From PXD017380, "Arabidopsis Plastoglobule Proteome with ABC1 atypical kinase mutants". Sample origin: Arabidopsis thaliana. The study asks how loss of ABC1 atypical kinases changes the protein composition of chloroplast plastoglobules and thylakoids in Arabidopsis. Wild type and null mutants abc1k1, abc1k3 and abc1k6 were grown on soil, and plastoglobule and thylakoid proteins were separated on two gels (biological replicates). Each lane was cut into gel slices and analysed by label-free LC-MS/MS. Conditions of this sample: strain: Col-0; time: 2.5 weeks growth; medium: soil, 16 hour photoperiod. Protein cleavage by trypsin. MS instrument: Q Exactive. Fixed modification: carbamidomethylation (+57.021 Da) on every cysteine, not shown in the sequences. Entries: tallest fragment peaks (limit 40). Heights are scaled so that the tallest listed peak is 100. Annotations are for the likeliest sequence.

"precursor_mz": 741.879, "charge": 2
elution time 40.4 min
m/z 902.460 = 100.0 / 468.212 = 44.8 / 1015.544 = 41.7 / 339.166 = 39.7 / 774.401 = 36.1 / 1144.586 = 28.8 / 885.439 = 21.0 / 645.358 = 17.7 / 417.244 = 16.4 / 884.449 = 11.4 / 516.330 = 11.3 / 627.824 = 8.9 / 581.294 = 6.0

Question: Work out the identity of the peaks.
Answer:
* 339.166 = b3
* 417.244 = y3
* 468.212 = b4
* 581.294 = b5
* 627.824 = y10-H2O(2+)
* 645.358 = y5
* 774.401 = y6
* 884.449 = y7-H2O
* 885.439 = y7-NH3
* 902.460 = y7
* 1015.544 = y8
* 1144.586 = y9

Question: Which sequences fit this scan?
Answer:
- [-17.0265]-QVQEIQEEVLER 99%